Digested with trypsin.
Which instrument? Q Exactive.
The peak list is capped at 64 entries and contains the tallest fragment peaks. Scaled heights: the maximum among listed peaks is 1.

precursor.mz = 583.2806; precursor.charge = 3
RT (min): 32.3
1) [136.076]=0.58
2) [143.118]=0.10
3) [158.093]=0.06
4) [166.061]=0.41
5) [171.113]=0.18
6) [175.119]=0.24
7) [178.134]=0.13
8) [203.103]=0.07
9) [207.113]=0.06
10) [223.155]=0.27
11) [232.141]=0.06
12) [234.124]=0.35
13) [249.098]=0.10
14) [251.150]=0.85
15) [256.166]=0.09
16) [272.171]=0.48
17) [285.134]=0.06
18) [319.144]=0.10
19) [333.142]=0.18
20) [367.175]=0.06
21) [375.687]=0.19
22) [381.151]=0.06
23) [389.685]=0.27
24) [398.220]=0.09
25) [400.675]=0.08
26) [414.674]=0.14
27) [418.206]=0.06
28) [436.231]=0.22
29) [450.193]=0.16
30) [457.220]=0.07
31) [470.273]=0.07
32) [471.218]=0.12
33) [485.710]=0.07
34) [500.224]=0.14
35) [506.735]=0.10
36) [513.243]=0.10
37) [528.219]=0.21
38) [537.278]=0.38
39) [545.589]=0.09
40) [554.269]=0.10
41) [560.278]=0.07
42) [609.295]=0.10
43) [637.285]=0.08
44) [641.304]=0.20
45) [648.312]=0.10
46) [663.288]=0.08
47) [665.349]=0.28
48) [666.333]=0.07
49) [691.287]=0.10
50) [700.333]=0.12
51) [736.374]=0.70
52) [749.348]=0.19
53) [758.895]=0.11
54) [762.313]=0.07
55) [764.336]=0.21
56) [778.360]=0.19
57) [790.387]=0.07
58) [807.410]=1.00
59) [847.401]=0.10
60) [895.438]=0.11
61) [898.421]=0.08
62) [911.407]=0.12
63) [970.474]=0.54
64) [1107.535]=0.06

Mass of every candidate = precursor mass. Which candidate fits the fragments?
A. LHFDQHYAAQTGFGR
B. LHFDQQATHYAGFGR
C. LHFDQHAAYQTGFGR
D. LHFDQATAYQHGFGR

Chosen: A (LHFDQHYAAQTGFGR). Matched b and y ions: 18 for A, 11 for B, 15 for C and 10 for D.

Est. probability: 99%
Ions assigned:
136.076	Y immonium
158.093	y1-NH3+
175.119	y1+
223.155	a2+
232.141	y2+
251.150	b2+
285.134	int(HF)
381.151	int(DQH)
389.685	b6++
398.220	b3+
436.231	y4+
471.218	b7++
500.224	int(QHYA)
506.735	b8++
513.243	b4+
528.219	int(HFDQ)
537.278	y5+
545.589	y14+++
554.269	y10++
609.295	y11-H2O++
641.304	b5+
648.312	y6-NH3+
736.374	y7+
749.348	y13++
778.360	b6+
790.387	y8-NH3+
807.410	y8+
970.474	y9+
1107.535	y10+